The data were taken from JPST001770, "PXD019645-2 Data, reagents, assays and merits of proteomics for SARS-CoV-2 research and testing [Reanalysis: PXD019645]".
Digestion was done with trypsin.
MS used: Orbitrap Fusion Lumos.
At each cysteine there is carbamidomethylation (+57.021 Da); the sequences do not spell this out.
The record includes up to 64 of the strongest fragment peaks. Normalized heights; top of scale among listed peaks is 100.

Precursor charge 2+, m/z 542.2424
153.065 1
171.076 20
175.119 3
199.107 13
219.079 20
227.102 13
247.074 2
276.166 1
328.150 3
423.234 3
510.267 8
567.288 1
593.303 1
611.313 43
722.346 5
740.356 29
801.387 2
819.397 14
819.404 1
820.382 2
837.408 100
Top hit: DMPETSFTR (near certain)
Mods: none
Calculated monoisotopic mass: 1082.4703 Da
Precursor error: -0.0 ppm
Matched intensity: 91%
Backbone bonds with an ion: 7 of 8
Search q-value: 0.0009
Measured neutral mass: 1082.470 Da
Residues the ladder does not order: D1-M2
What each peak is: {"y1": 175.119, "internal PE-CO": 199.107, "a2": 219.079, "internal PE": 227.102, "b2": 247.074, "y2": 276.166, "internal PET": 328.150, "y3": 423.234, "y4": 510.267, "y5-H2O": 593.303, "y5": 611.313, "y6-H2O": 722.346, "y6": 740.356, "y7-H2O": 819.397, "y7-NH3": 820.382, "y7": 837.408}